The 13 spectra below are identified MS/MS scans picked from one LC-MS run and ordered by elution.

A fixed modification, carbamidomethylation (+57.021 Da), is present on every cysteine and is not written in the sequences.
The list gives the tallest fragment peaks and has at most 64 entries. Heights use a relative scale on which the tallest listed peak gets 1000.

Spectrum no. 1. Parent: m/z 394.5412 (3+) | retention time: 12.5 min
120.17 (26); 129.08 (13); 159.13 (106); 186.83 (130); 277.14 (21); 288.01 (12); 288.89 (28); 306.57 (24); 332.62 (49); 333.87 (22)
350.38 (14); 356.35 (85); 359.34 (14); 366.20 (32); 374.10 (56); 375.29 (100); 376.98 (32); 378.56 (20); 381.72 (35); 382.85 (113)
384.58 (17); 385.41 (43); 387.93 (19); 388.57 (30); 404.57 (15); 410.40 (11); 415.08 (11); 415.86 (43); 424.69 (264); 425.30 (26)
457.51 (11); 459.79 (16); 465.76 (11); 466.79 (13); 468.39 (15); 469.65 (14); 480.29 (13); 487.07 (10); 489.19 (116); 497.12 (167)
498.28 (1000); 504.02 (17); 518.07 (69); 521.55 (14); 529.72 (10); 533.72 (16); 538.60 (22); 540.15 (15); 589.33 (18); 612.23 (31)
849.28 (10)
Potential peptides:
#1 DAFVHTHGAVK (99%)
Fragment assignments: 159.13: y3++, 186.83: b2, 306.57: y6++, 332.62: y9+++, 333.87: b3, 356.35: y10+++, 366.20: y7-H2O++, 374.10: y4, 375.29: y7++, 388.57: precursor-H2O+++, 424.69: y8++, 489.19: y9-H2O++, 498.28: y9++, 518.07: b10++, 612.23: y6

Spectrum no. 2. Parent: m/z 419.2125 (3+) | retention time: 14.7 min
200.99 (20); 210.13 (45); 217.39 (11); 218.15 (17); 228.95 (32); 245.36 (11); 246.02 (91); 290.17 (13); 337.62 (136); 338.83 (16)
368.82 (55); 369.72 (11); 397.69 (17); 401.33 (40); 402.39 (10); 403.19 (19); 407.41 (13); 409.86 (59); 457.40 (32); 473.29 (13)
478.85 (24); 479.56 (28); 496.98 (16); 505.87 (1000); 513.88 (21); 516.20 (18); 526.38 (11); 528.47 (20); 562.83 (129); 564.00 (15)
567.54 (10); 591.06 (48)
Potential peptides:
#1 MNPPLRGAEDR (99%)
Fragment assignments: 210.13: y3++, 246.02: b2, 337.62: y9+++, 457.40: y8++, 505.87: y9++, 562.83: y10++

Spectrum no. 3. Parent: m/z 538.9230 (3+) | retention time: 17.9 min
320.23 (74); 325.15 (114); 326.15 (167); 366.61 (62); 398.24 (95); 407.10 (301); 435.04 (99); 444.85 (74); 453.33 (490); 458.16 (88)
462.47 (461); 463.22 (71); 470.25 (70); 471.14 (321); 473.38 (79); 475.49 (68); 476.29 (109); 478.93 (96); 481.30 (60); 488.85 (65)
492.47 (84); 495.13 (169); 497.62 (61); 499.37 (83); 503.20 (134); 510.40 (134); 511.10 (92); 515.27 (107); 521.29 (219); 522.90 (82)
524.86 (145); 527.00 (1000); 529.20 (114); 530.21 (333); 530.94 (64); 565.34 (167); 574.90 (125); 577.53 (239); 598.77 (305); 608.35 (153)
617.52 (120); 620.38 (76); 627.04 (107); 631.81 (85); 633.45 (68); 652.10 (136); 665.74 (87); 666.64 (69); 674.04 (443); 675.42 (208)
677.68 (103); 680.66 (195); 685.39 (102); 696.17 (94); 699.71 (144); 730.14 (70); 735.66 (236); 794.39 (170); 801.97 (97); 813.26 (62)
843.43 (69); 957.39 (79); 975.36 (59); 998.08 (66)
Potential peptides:
#1 GSSDRYFQGGVNEAK (99%)
Fragment assignments: 398.24: b7-H2O++, 407.10: b7++, 471.14: b8++, 475.49: y9++, 503.20: b5, 674.04: y7, 699.71: b13++, 813.26: b7

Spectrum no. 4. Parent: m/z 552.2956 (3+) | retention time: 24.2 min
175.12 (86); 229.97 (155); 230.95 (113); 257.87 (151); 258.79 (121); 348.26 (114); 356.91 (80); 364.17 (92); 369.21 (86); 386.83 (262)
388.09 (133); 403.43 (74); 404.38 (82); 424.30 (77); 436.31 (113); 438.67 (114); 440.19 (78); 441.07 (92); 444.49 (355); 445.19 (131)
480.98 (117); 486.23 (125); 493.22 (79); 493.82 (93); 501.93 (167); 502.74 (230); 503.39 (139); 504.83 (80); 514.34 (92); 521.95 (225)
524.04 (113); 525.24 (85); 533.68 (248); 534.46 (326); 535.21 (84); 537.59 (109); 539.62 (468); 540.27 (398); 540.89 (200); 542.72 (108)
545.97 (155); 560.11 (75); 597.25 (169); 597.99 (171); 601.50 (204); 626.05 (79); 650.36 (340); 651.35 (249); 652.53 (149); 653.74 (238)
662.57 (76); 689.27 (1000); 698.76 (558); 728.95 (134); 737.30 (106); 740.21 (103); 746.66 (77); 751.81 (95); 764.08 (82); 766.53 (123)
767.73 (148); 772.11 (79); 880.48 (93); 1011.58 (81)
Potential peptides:
#1 YNAIDPQKHALWAK (99%)
Fragment assignments: 404.38: y3, 445.19: b4-NH3, 534.46: b9++, 539.62: y9++, 560.11: b5-NH3, 597.25: y10++, 653.74: y11++, 689.27: y12++

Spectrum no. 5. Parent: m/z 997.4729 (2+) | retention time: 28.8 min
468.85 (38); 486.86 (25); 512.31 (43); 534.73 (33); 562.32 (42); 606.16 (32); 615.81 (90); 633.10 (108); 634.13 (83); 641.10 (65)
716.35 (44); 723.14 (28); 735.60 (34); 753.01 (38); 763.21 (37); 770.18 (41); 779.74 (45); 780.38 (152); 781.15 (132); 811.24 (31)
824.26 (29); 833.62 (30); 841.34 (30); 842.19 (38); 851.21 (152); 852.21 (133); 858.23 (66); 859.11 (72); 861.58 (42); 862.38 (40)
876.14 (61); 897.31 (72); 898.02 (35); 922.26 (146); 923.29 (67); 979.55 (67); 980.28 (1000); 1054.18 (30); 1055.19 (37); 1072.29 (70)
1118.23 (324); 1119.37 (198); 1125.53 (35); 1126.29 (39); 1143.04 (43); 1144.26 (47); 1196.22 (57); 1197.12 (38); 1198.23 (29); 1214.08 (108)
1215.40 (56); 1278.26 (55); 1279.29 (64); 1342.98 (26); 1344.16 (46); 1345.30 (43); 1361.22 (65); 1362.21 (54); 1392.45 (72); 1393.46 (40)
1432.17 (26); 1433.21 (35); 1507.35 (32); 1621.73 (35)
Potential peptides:
#1 VTATNDNCPVAAFANTAEK (99%)
Fragment assignments: 633.10: y6, 763.21: y7-NH3, 780.38: y7, 811.24: y15++, 851.21: y8, 858.23: b8-H2O, 859.11: b8-NH3, 876.14: b8, 897.31: y17++, 922.26: y9, 923.29: y9 iso1, 1054.18: b10-H2O, 1055.19: b10-NH3, 1072.29: b10, 1118.23: y11, 1119.37: y11 iso1, 1126.29: b11-NH3, 1392.45: y13, 1393.46: y13 iso1

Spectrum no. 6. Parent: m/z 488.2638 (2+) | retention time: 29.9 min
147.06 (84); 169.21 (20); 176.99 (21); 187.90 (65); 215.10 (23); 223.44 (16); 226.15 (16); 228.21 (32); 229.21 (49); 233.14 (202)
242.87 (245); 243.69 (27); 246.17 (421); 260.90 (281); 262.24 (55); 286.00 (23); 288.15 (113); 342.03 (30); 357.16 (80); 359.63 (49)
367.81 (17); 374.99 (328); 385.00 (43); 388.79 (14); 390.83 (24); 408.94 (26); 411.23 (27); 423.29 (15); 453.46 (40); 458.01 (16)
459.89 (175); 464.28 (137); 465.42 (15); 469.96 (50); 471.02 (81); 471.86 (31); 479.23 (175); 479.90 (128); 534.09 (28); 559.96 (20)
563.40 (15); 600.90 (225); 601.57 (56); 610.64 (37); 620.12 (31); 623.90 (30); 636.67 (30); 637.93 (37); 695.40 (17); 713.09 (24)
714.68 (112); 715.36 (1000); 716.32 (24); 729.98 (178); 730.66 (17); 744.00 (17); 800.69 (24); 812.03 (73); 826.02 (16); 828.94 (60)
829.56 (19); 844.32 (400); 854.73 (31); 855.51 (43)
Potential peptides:
#1 MENILEVK (95%)
Fragment assignments: 147.06: y1, 233.14: a2, 242.87: b2-H2O, 246.17: y2, 260.90: b2, 374.99: y3 or b3, 471.02: b4-NH3, 471.86: b4-NH3 iso1, 479.23: precursor-H2O++, 713.09: b6-NH3, 715.36: y6, 716.32: y6 iso1, 729.98: b6, 844.32: y7

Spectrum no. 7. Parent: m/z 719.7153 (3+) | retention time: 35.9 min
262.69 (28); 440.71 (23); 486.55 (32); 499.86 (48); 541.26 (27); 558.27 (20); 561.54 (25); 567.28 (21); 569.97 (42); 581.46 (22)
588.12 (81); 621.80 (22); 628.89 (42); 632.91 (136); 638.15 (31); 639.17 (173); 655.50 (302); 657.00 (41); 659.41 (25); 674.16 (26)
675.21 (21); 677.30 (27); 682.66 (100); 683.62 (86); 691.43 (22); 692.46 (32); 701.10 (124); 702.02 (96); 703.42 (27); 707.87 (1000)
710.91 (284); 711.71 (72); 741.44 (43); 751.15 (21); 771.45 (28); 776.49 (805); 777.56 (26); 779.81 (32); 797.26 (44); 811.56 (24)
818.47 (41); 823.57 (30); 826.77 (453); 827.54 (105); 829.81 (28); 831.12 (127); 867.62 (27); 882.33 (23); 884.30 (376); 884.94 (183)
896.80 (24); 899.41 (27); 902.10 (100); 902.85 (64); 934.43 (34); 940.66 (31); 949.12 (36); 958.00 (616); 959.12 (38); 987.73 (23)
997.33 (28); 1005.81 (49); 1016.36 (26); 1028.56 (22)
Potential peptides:
#1 ELFDTIEPALEKNPHYIK (99%)
Fragment assignments: 588.12: b5-H2O, 639.17: y16+++ or y5-H2O, 655.50: y11++, 710.91: y12-H2O++, 771.45: y6, 776.49: y13++, 826.77: y14++, 884.30: y15++, 899.41: y7, 958.00: y16++, 1016.36: b9, 1028.56: y8

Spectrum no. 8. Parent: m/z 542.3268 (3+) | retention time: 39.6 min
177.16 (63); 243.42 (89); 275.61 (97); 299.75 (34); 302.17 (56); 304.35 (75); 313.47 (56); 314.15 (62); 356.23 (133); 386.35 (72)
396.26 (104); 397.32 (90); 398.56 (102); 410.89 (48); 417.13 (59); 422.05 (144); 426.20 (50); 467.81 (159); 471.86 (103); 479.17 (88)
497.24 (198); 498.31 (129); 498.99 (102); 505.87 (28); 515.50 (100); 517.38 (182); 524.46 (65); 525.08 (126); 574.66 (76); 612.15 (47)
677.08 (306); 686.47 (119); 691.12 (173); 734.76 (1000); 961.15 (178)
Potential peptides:
#1 GVDILANTVKVTLGPK (90%)
Fragment assignments: 396.26: y4-H2O, 471.86: y9++, 497.24: y5-H2O or b10-H2O++, 515.50: y5, 677.08: y13++, 734.76: y14++

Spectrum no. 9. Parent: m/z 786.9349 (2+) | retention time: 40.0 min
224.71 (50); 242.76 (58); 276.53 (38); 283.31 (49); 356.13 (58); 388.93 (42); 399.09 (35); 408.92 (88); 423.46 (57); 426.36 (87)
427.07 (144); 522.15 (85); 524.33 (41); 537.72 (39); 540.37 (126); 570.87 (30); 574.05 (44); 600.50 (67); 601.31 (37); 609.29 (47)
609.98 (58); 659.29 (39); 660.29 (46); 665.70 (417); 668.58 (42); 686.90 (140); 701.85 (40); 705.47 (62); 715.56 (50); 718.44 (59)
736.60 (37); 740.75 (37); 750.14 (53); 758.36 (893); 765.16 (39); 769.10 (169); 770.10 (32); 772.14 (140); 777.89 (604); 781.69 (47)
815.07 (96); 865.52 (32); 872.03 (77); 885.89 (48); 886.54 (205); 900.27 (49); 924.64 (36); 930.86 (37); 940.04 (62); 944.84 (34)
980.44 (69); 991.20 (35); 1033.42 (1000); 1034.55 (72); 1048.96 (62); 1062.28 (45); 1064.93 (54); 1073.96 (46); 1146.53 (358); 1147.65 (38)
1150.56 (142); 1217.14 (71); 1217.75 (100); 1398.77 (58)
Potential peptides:
#1 EIIAIFQPHTFTR (99%)
Fragment assignments: 356.13: b3, 399.09: a4, 427.07: b4, 522.15: b5-H2O, 524.33: y4, 540.37: b5, 609.29: y10++, 665.70: y11++, 758.36: y6, 777.89: precursor-H2O++, 886.54: y7, 1033.42: y8, 1034.55: y8 iso1, 1146.53: y9, 1147.65: y9 iso1, 1150.56: b10, 1217.75: y10, 1398.77: b12

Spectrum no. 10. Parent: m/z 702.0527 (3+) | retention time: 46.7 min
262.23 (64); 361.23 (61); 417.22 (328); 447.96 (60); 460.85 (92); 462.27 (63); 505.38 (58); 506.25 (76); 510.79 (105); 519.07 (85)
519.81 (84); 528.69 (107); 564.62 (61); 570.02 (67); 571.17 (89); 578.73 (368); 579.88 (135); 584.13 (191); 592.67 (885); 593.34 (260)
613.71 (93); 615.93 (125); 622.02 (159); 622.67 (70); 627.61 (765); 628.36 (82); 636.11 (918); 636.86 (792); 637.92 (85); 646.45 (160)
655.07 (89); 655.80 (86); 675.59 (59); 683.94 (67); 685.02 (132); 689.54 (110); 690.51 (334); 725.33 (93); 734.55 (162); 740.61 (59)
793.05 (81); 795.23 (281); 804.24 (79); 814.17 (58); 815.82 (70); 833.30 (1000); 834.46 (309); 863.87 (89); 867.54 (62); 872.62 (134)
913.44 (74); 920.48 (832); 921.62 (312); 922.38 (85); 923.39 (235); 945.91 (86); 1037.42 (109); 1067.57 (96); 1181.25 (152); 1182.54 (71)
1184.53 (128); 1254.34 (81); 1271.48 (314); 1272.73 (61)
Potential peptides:
#1 LQHVFGIQNFSPVYLVSR (99%)
Fragment assignments: 262.23: y2, 417.22: y7++, 460.85: y8++, 462.27: b8++, 519.07: b9++, 592.67: b10++, 636.11: b11++, 655.07: y11++, 685.02: b12++, 725.33: b13-H2O++, 734.55: b13++, 740.61: y13++, 795.23: b7, 814.17: y14++, 815.82: b14++, 833.30: y7, 834.46: y7 iso1, 872.62: b15++, 920.48: y8, 921.62: y8 iso1, 923.39: b8, 1037.42: b9, 1067.57: y9, 1184.53: b10, 1271.48: b11

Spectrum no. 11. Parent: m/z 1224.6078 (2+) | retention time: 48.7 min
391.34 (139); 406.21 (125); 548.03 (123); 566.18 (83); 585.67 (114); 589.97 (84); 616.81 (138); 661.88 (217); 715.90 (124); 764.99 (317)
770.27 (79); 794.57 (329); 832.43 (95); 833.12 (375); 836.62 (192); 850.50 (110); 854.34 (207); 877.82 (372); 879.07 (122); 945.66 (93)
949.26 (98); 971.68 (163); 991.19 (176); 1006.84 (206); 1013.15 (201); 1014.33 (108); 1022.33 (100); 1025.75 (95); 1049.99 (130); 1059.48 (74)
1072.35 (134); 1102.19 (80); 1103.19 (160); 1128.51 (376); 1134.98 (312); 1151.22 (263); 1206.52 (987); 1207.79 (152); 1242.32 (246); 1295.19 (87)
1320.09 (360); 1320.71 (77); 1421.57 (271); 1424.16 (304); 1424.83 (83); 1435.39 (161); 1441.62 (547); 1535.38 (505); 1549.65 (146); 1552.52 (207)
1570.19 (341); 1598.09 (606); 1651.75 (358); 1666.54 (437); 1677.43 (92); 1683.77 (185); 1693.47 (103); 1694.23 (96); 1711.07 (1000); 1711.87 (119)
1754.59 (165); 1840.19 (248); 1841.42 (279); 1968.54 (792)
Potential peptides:
#1 IYQAAFALEQANDYLEQHPNL (90%)
Fragment assignments: 764.99: b7, 832.43: y7-H2O, 850.50: y7 or a8, 877.82: y15++, 1022.33: y18++, 1128.51: y9, 1206.52: b11, 1242.32: y10, 1320.71: b12, 1435.39: b13, 1441.62: y12, 1552.52: y13-H2O, 1683.77: y14, 1754.59: y15, 1968.54: b17

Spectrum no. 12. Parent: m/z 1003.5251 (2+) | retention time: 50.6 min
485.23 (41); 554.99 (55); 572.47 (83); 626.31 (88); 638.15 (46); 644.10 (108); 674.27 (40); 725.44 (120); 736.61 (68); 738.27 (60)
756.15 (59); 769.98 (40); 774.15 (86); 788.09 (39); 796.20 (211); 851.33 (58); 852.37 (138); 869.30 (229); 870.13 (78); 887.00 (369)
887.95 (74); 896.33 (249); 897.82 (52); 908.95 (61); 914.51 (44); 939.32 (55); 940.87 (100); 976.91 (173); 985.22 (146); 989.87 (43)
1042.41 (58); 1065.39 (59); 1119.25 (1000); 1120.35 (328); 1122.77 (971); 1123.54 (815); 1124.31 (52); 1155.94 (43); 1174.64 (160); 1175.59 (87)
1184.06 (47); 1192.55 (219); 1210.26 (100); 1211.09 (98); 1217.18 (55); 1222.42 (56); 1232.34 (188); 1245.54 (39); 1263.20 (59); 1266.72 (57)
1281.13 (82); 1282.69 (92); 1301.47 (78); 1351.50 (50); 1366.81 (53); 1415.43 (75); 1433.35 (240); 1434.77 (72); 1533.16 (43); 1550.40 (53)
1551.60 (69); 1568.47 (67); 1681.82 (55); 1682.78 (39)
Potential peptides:
#1 DVTGTVNSLPLIASSIMCK (99%)
Fragment assignments: 554.99: b6-H2O, 638.15: y5, 756.15: b8-H2O, 774.15: b8, 796.20: y7, 869.30: b9-H2O, 887.00: b9, 887.95: b9 iso1, 896.33: y17++, 1119.25: y10, 1120.35: y10 iso1, 1192.55: b12-H2O, 1210.26: b12, 1232.34: y11, 1301.47: y12-H2O, 1351.50: b14-NH3, 1415.43: y13-H2O, 1433.35: y13, 1550.40: b16-H2O, 1551.60: b16-NH3, 1568.47: b16

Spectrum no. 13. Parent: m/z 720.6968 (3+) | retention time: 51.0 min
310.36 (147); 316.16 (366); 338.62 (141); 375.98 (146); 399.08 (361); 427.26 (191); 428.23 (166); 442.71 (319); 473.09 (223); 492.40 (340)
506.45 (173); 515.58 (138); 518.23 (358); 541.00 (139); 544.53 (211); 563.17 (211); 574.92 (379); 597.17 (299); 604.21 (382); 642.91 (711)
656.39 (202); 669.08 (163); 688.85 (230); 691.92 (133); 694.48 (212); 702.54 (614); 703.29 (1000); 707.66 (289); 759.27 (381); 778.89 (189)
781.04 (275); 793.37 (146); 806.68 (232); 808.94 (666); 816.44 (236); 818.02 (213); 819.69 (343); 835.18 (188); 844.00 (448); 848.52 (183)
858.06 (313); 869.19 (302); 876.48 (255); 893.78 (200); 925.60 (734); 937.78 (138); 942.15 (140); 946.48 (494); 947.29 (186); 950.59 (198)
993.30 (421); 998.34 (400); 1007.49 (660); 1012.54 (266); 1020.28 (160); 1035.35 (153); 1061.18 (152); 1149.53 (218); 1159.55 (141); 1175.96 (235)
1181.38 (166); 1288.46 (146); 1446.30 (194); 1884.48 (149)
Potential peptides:
#1 DKDAVVSALLICEMAAYYK (99%)
Fragment assignments: 310.36: y2, 473.09: y3, 518.23: y8++, 563.17: b11++, 574.92: y9++, 597.17: y5-H2O, 808.94: b15++, 816.44: y14++, 1007.49: b18++, 1012.54: b10, 1035.35: y8

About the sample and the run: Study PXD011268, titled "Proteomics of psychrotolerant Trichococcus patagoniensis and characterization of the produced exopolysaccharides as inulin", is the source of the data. The material is from Trichococcus patagoniensis. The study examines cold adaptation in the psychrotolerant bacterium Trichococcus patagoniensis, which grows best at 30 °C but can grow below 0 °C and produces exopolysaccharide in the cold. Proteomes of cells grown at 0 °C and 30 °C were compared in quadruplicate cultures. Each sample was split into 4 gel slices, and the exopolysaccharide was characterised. The sample: strain: DSM 18806T; material: cells; treatment: growth at 30 °C; extract: French press lysate, in-gel tryptic digest; fraction: gel slice b. enzyme=trypsin. The measurements used LTQ Orbitrap as the mass spectrometer and CID for fragmentation. Fragment masses are of low resolution, good to about 0.5 m/z.